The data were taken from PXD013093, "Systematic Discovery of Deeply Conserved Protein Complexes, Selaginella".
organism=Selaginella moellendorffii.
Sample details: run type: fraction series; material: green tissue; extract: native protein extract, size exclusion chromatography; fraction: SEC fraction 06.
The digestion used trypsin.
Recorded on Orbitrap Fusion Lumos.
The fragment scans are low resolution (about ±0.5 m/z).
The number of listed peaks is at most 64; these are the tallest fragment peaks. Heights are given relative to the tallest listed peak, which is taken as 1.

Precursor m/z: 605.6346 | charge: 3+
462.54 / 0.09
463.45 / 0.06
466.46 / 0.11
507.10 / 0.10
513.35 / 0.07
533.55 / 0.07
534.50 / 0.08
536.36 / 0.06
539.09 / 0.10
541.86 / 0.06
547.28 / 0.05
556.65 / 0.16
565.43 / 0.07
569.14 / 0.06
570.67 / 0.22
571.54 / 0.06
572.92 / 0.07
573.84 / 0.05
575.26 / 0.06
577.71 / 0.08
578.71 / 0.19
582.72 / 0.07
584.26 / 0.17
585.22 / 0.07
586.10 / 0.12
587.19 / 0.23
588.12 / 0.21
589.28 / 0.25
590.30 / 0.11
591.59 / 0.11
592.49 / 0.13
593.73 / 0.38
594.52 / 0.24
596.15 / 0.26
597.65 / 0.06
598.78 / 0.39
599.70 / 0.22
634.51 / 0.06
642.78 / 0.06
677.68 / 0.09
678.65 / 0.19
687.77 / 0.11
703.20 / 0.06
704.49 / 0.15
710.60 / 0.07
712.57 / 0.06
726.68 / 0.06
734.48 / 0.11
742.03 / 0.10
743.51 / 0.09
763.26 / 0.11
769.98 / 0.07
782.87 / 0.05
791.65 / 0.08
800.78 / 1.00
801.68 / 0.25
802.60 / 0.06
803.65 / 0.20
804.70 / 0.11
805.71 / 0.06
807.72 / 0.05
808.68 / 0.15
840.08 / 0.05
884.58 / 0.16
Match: SKDEAESHKVEIESAR
Confidence in the match: 0.99
Runners-up: none
PTMs: none
Molecular formula: C74H123N23O30
Mass error: +0.7 ppm
Explained intensity: 32%
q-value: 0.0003
Order not fixed by the main ion series: S1-K2, D3-E4, A5-E6, S7-H8, E11-I12, S14-R16
Fragment matches: y4 (462.54), y6 (704.49), y7 (803.65), y8²⁺ (466.46), y10²⁺ (578.71), y12²⁺ (678.65), y14²⁺ (800.78), b8 (884.58), b9²⁺ (507.10), b10²⁺ (556.65), b12²⁺ (677.68), b13²⁺ (742.03), b5-H2O (513.35), y7 M+1 (804.70)